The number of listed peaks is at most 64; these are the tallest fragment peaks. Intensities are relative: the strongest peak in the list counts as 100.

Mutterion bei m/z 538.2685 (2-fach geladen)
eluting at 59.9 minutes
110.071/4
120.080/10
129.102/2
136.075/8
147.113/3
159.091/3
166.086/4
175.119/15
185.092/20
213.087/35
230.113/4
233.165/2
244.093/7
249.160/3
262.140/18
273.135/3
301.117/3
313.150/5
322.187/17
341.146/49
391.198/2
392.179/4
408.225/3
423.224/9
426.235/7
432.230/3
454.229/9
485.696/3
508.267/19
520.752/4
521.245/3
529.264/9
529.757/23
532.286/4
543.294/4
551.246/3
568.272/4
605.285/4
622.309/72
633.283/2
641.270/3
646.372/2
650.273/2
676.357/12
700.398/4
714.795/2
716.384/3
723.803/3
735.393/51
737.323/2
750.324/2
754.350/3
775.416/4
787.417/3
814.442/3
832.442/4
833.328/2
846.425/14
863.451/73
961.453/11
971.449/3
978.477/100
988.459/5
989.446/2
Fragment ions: 175.119 is y1, 322.187 is y2, 508.267 is y3, 622.309 is y4, 735.393 is y5, 863.451 is y6, 432.230 is y6++, 978.477 is y7, 213.087 is b2, 341.146 is b3, 454.229 is b4, 568.272 is b5, 754.350 is b6, 605.285 is y4-NH3, 846.425 is y6-NH3, 961.453 is y7-NH3, 551.246 is b5-NH3, 737.323 is b6-NH3, 185.092 is a2, 313.150 is a3, 426.235 is a4, 529.264 is precursor-H2O++, 529.757 is precursor-NH3++, 244.093 is int(DQ), 120.080 is F immonium, 159.091 is W immonium
First choice: PDQINWFR
Confidence: confident
PTMs: none | Molecular formula: C50H70N14O13 | Monoisotopic mass: 1074.5247 Da | Explained intensity: 79% | Backbone bonds with an ion: 7 of 7 | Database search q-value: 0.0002 | Neutral mass: 1074.522 Da

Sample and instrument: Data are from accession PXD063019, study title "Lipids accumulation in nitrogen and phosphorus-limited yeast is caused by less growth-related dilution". The study covers Yarrowia lipolytica and Rhodotorula toruloides. Peptides were produced with trypsin as the protease. Fragmentation mode: HCD.